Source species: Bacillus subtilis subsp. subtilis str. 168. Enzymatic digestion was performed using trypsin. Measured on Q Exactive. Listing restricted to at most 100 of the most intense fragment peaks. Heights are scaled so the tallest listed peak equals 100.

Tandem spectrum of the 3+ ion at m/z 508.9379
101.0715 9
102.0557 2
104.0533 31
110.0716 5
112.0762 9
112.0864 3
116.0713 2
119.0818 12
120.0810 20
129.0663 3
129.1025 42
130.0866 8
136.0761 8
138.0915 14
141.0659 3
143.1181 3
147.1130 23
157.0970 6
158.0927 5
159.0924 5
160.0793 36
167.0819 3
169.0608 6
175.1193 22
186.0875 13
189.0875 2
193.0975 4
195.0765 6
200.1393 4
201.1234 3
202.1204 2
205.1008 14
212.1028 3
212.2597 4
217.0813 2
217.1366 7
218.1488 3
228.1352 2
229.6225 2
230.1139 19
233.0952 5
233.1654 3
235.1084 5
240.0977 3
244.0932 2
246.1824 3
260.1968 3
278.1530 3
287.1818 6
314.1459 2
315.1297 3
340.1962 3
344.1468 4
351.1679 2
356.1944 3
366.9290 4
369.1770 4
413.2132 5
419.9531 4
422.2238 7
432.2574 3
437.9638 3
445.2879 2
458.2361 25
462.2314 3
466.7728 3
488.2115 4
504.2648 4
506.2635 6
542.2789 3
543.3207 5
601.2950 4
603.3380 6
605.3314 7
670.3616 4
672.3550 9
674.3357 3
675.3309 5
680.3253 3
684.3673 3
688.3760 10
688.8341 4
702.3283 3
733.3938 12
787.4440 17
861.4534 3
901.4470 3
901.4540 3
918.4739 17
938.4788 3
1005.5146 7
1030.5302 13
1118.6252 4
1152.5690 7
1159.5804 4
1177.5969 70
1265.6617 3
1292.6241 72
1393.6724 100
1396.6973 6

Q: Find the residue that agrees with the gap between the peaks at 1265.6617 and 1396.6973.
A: The residue matching the gap of 131.0356 is methionine (M), residue mass 131.0405.

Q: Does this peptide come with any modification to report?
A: The answer is no.

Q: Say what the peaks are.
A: 175.12 [y1] | 458.24 [y4] | 229.62 [y4++] | 733.39 [y6] | 1005.51 [y9] | 1152.57 [y10] | 1265.66 [y11] | 1396.70 [y12] | 158.09 [y1-NH3] | 356.19 [b3-NH3] | 674.34 [b6-NH3] | 102.06 [immonium E] | 104.05 [immonium M] | 112.09 [immonium R-NH3] | 120.08 [immonium F]

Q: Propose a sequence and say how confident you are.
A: KMIFNGTFKPGER
Certainty: very strong